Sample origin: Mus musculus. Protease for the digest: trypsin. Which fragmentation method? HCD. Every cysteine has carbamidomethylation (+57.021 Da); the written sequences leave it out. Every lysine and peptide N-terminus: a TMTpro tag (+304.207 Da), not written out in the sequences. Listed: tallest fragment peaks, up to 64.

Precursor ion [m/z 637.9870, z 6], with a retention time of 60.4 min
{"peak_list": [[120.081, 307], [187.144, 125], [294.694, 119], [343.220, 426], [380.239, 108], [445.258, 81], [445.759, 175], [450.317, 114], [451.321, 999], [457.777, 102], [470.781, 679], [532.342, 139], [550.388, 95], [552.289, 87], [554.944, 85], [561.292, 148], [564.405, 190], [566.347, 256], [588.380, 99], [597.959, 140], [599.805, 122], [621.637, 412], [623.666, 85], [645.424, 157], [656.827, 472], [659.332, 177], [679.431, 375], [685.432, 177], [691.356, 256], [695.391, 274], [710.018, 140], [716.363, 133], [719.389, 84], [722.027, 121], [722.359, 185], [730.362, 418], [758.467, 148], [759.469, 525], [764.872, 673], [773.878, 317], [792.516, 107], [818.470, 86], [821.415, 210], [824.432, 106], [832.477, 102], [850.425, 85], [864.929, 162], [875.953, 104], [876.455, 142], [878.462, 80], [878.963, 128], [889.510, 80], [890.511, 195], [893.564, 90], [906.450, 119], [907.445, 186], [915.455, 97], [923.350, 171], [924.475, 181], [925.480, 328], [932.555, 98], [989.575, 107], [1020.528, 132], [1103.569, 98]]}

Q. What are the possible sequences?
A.
  TPSELHNDNFSLSTIAEGSHPNDDPSAPHK (0.99)

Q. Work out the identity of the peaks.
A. 120.081 F immonium, 294.694 y2++, 343.220 y3++, 451.321 y1, 470.781 y6++, 554.944 y13+++, 588.380 y2, 597.959 y14+++, 599.805 b8++, 621.637 y15+++, 656.827 b9++, 659.332 y16+++, 685.432 y3, 691.356 y10++, 719.389 b4, 722.027 y18+++, 722.359 y18+++ M+1, 730.362 b10++, 764.872 b11-H2O++, 773.878 b11++, 821.415 b12-H2O++, 832.477 b5, 864.929 b13-H2O++, 915.455 b14-H2O++

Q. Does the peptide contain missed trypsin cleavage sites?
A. No.